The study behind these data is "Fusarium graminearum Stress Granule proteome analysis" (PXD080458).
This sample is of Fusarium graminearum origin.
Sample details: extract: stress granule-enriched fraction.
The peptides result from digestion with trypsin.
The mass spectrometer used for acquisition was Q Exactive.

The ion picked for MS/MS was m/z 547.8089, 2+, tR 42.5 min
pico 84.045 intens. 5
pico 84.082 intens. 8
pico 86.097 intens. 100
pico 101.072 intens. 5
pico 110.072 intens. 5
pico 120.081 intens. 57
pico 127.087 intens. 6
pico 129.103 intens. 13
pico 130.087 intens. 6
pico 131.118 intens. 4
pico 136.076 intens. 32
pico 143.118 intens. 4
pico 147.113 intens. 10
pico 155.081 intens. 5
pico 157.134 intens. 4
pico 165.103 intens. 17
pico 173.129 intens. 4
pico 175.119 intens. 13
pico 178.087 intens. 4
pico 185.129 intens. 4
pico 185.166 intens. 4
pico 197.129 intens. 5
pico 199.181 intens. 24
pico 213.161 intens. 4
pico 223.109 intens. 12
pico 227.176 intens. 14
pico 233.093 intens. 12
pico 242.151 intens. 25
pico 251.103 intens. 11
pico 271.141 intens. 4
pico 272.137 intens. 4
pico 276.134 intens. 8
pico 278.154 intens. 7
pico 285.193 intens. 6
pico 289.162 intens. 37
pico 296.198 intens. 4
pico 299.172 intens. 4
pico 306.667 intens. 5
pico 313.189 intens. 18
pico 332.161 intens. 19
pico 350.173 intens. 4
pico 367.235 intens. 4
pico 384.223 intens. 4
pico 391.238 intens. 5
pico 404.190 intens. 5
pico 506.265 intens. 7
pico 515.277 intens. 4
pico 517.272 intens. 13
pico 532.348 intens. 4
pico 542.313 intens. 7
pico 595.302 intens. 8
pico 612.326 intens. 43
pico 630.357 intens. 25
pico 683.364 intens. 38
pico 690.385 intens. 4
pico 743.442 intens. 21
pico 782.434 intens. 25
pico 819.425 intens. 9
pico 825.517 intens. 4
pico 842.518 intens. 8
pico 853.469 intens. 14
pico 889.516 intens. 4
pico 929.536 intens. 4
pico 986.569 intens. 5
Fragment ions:
175.119  y1
515.277  y4
612.326  y5
306.667  y5^2+
683.364  y6
782.434  y7
853.469  y8
242.151  b3
313.189  b4
595.302  y5-NH3
101.072  a2
285.193  a4
86.097  imm. L/I
Possible identities:
1. GALAVAPPGWR (confidence 0.99)
Mods: none; Molecular formula: C51H79N15O12; Mass error: -0.0 ppm; Explained intensity: 38%; Bonds covered: 6 of 10; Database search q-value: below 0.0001; Source protein: Cell morphogenesis protein PAG1 (FUG_LOCUS350207, A0A4E9DHX4); Residues: 2668-2678; Organism: Gibberella zeae; Precursor neutral mass: 1093.603 Da; Stretches of unproven order: G1-L3, P8-W10